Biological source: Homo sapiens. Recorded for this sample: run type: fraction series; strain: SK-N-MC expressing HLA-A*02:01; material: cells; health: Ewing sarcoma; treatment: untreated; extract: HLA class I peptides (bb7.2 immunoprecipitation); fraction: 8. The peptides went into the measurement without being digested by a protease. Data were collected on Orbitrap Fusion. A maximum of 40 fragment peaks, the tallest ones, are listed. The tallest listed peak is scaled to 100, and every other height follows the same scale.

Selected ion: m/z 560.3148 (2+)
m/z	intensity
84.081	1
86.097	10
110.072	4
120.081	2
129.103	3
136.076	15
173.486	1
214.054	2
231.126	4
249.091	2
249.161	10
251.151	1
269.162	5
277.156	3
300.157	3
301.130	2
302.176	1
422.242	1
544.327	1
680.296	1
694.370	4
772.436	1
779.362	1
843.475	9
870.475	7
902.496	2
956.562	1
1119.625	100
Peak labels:
* 269.162 = y2+ +HL
* 544.327 = y4+ +FK
* 772.436 = y6+ +DL
* 843.475 = y7+ +A
* 422.242 = y7++
* 956.562 = y8+ +L
* 277.156 = b2+ +YL
* 251.151 = y2-H2O+
* 249.161 = a2+
* 1119.625 = precursor+
* 300.157 = int. LAD
* 84.081 = immonium K-NH3
* 86.097 = immonium L/I
* 110.072 = immonium H
* 120.081 = immonium F
* 136.076 = immonium Y
Rank 1: YLADLFKHL (prob. 0.99)
Chemical formula: C55H82N12O13 | Calculated monoisotopic mass: 1118.6124 Da | Error: +2.3 ppm | Explained intensity: 84% | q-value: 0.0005 | Protein's organism: Homo sapiens | Order not fixed by the main ion series: D4-L5, F6-K7, H8-L9